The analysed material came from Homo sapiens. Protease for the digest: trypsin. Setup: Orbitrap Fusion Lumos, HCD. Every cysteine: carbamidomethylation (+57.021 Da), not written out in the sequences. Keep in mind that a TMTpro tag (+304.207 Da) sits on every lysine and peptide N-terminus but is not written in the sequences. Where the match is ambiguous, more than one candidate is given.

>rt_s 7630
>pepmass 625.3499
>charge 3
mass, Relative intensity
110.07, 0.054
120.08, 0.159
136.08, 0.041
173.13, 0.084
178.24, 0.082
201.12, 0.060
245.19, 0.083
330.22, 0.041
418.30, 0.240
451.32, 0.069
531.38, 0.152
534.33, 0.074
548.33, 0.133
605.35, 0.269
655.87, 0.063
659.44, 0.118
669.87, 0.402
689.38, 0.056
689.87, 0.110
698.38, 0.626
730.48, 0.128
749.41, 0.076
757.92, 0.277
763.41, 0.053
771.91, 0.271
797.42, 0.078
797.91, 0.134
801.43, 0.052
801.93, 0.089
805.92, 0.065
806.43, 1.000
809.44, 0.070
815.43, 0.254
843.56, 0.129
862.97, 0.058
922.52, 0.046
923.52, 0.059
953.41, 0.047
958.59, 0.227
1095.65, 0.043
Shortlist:
* LIQAIDHNEGFSLI (prob. 0.99)
Modified residues: only the fixed ones
Theoretical neutral mass: 1873.0270 Da
Precursor mass error: +0.5 ppm
Matched intensity: 78%
Bonds covered: 12 of 13
Protein: Probable E3 ubiquitin-protein ligase HERC4 (HERC4, Q5GLZ8)
Residues: 1044-1057
Observed mass: 1873.028 Da
Peak assignments:
245.19	y2
418.30	b1
531.38	b2
659.44	b3
730.48	b4
843.56	b5
958.59	b6
1095.65	b7
548.33	b7^2
605.35	b8^2
669.87	b9^2
698.38	b10^2
771.91	b11^2
815.43	b12^2
689.38	b10-H2O^2
689.87	b10-NH3^2
763.41	b11-NH3^2
806.43	b12-H2O^2
862.97	b13-H2O^2
173.13	internal SL-CO
201.12	internal SL
110.07	imm(H)
120.08	imm(F)